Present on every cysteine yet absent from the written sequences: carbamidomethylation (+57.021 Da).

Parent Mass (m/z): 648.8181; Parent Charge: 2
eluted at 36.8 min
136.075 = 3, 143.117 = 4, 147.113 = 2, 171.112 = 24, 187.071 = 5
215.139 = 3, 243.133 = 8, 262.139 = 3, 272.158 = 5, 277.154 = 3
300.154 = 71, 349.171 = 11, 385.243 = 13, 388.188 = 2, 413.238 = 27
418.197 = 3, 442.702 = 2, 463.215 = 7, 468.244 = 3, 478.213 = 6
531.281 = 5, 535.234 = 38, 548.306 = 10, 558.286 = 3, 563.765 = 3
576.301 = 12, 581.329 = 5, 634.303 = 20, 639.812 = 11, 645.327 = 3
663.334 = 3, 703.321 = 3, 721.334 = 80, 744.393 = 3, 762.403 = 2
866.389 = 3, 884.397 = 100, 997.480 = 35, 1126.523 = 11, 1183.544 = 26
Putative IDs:
1. LGELYSVGESDK | 99%
Modifications: none
Elemental formula: C56H89N13O22
Theoretical neutral mass: 1295.6245 Da
Error: -2.2 ppm
Share of listed intensity explained: 97%
Bond coverage: 11 of 11
Protein match: Cadherin-8 (CDH8, P55286)
Location: 786-797
Species: Homo sapiens
Neutral mass: 1295.622 Da
Annotation: 147.113 is y1; 262.139 is y2; 349.171 is y3; 478.213 is y4; 535.234 is y5; 634.303 is y6; 721.334 is y7; 884.397 is y8; 442.702 is y8^2+; 997.480 is y9; 1126.523 is y10; 563.765 is y10^2+; 1183.544 is y11; 171.112 is b2; 300.154 is b3; 413.238 is b4; 576.301 is b5; 663.334 is b6; 762.403 is b7; 703.321 is y7-18; 866.389 is y8-18; 558.286 is b5-18; 645.327 is b6-18; 744.393 is b7-18; 143.117 is a2; 272.158 is a3; 385.243 is a4; 548.306 is a5; 639.812 is prec-18^2+; 187.071 is GE internal; 215.139 is EL-28 internal; 243.133 is EL internal; 277.154 is LY internal; 463.215 is GELY internal; 136.075 is immonium Y

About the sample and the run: This sample is of Homo sapiens origin. For digestion, trypsin was used. The technique used to fragment the peptides was HCD.